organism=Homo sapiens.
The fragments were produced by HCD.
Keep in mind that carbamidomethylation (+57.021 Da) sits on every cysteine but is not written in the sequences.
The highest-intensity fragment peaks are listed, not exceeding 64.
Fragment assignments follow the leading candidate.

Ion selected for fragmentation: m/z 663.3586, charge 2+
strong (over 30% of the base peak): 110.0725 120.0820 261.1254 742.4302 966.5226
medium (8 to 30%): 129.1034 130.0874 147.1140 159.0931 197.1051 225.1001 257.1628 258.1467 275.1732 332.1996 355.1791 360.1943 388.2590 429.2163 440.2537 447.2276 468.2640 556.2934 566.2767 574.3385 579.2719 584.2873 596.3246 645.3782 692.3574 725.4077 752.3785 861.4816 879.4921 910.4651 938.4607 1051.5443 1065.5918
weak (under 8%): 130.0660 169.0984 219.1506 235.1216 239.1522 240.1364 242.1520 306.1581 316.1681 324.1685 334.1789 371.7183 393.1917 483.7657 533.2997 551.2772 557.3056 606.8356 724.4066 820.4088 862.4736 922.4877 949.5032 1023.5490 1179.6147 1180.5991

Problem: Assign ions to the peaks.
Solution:
ion	m/z
y1	147.1140
y2	275.1732
y3	388.2590
y4	574.3385
y5	645.3782
y6	742.4302
y6^2+	371.7183
y7	879.4921
y7^2+	440.2537
y8	966.5226
y8^2+	483.7657
y9	1065.5918
y9^2+	533.2997
y10^2+	606.8356
b2	261.1254
b3	360.1943
b4	447.2276
b5	584.2873
b7	752.3785
b8	938.4607
b9	1051.5443
b10	1179.6147
y1-H2O	129.1034
y1-NH3	130.0874
y2-H2O	257.1628
y2-NH3	258.1467
y6-NH3	725.4077
y8-NH3	949.5032
b4-H2O	429.2163
b5-H2O	566.2767
a3	332.1996
a5	556.2934
a8	910.4651
a9	1023.5490
PA internal	169.0984
SH-CO internal	197.1051
SH internal	225.1001
HP internal	235.1216
LQ internal	242.1520
HPA internal	306.1581
FVS-H2O internal	316.1681
VSH internal	324.1685
FVS internal	334.1789
PAW internal	355.1791
SHPA internal	393.1917
PAWL internal	468.2640
PAWLQ internal	596.3246
immonium H	110.0725
immonium F	120.0820
immonium W	159.0931

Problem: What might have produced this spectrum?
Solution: (ac)-AFVSHPAWLQK, 99%

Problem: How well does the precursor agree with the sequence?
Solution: Theory gives m/z 663.3537; the error is then +7.4 ppm.